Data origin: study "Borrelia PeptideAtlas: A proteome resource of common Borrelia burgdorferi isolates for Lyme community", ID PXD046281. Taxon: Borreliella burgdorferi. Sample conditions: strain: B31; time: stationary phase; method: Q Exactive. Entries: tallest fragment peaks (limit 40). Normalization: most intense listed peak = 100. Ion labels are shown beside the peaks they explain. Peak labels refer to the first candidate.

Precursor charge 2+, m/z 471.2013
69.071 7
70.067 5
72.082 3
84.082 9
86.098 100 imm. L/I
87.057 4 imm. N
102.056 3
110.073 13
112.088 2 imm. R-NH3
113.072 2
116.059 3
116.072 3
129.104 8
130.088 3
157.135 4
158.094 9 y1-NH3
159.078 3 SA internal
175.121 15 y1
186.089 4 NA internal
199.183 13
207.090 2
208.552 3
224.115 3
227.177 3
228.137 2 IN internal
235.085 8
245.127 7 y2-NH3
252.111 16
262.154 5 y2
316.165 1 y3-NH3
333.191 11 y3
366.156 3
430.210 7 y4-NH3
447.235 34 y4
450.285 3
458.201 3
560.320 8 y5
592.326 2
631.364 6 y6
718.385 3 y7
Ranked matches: {"[+42.0106]-T[+79.9663]SAINASR": "likely", "[+42.0106]-TS[+79.9663]AINASR": "unlikely"}
Neutral mass: 940.388 Da